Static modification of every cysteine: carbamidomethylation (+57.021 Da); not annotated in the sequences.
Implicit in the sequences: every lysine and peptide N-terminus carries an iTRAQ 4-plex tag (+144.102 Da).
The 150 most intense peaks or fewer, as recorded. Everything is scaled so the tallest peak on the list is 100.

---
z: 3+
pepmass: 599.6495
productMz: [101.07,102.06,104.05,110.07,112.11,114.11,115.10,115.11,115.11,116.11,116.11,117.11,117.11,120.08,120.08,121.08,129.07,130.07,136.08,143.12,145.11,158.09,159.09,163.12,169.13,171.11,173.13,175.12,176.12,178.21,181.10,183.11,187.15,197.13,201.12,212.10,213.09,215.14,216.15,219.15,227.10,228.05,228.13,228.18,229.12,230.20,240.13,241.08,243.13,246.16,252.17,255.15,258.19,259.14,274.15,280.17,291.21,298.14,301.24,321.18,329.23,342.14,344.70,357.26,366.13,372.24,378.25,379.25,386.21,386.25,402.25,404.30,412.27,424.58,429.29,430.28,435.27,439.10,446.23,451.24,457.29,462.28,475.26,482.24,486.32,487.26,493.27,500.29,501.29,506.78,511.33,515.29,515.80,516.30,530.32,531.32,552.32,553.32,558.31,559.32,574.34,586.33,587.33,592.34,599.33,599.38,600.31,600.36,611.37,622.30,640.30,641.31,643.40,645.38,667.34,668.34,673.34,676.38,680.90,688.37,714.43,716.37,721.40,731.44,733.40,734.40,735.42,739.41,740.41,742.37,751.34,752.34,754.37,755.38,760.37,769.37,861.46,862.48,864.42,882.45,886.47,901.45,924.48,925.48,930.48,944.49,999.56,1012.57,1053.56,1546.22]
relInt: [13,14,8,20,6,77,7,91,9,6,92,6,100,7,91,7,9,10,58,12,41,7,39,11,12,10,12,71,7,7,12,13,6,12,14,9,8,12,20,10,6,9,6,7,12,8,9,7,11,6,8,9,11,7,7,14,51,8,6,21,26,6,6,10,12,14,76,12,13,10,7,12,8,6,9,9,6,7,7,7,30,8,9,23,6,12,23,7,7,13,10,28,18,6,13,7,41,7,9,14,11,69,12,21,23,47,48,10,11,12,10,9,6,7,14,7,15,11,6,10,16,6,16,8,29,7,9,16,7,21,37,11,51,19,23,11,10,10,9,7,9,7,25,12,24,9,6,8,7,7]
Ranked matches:
  LNWN(deam)SLGISDYITR, confident
Mods: deamidation on N4
Calculated mass: 1795.9226 Da
Intensity explained: 37%
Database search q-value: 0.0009
Source protein: Dynein, axonemal, heavy chain 10 (Dnah10, D3YYQ8)
Position in protein: 868-881
Species: Mus musculus
Order not fixed by the main ion series: Y11-T13
Identified fragments:
- reporter, 114.11
- reporter, 115.10
- reporter, 115.11
- reporter, 115.11
- reporter, 116.11
- reporter, 116.11
- reporter, 117.11
- reporter, 117.11
- Imm-Y, 136.08
- whole tag, 145.11
- y1-NH3, 158.09
- Imm-W, 159.09
- y1, 175.12
- y1 13C, 176.12
- a1, 230.20
- b1, 258.19
- y2-NH3, 259.14
- int SDY, 366.13
- b2, 372.24
- a3, 530.32
- a3 13C, 531.32
- y4, 552.32
- y4 13C, 553.32
- b3, 558.31
- y5, 667.34
- y5 13C, 668.34
- b4, 673.34
- b5-H2O, 742.37
- y6, 754.37
- y6 13C, 755.38
- b5, 760.37
- y8, 924.48
- y8 13C, 925.48
- b7, 930.48

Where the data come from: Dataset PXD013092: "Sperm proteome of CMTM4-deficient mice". The sample derives from Mus musculus. Digestion enzyme: trypsin. Measurements were performed with Q Exactive as the instrument.